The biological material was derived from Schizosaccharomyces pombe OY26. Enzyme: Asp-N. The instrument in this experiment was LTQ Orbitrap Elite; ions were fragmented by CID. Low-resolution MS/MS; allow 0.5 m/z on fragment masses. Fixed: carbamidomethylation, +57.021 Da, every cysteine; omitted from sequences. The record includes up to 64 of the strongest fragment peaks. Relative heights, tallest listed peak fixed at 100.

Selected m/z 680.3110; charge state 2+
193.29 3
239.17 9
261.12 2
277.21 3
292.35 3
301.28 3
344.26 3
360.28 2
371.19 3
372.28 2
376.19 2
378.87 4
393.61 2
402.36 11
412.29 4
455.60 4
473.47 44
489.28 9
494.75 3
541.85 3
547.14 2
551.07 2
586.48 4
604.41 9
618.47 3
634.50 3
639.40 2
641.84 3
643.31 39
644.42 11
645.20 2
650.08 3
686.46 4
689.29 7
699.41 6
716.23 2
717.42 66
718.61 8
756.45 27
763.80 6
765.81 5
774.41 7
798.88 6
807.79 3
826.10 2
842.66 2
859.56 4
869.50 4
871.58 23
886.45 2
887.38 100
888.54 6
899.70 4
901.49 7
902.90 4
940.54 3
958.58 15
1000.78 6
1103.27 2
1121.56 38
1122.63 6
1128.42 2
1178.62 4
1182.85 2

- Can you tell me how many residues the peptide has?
  12 amino acid residues.

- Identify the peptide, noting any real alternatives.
  DIMEDLGIAYGY 99%

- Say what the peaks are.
  887.38 [b8] | 717.42 [b6] | 473.47 [y4] | 643.31 [y6] | 1121.56 [b10] | 756.45 [y7] | 871.58 [y8] | 958.58 [b9] | 644.42 [y6 isotope] | 402.36 [y3] | 489.28 [b4] | 239.17 [y2] | 604.41 [b5] | 718.61 [b6 isotope] | 774.41 [b7] | 888.54 [b8 isotope] | 1122.63 [b10 isotope] | 699.41 [b6-H2O] | 1178.62 [b11] | 869.50 [b8-H2O] | 940.54 [b9-H2O] | 360.28 [b3]

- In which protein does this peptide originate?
  Phenylalanine--tRNA ligase beta subunit (frs1, O42849), residues 352 to 363.